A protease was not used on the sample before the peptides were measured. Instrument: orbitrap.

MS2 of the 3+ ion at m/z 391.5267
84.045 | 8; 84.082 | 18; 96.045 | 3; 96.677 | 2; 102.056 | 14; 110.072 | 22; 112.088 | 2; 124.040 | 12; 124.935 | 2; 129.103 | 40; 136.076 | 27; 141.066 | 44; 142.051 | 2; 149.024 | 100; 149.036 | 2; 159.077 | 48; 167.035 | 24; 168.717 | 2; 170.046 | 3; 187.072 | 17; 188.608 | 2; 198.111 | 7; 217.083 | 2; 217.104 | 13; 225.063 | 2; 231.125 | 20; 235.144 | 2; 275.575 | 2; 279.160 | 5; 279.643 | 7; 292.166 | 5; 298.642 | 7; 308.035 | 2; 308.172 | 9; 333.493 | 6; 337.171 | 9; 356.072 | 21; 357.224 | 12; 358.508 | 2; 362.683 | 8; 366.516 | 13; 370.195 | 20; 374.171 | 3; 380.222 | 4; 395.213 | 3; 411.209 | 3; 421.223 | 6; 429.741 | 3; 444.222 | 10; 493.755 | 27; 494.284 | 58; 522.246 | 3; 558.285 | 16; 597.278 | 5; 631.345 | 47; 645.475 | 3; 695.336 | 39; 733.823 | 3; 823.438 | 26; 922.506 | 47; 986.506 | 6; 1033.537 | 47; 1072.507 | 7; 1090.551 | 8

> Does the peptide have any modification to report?
Yes. To report: oxidation on M7.

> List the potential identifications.
GEYKHHM(ox)RV
Posterior probability: 99%

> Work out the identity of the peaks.
421.223 [y3]; 558.285 [y4]; 279.643 [y4²⁺]; 695.336 [y5]; 823.438 [y6]; 986.506 [y7]; 493.755 [y7²⁺]; 187.072 [b2]; 357.224 [y3-CH4SO]; 494.284 [y4-CH4SO]; 631.345 [y5-CH4SO]; 922.506 [y7-CH4SO]; 597.278 [b5-H2O]; 159.077 [a2]; 370.195 [precursor-CH4SO³⁺]; 84.045 [E-H2O immonium]; 84.082 [K-NH3 immonium]; 102.056 [E immonium]; 110.072 [H immonium]; 112.088 [R-NH3 immonium]; 136.076 [Y immonium]

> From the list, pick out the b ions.
b2.

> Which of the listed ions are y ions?
y3, y4, y5, y6 and y7.

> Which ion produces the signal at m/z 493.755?
m/z 493.755 is labelled y7²⁺, which refers to the last 7 residues (YKHHMRV), charge 2+.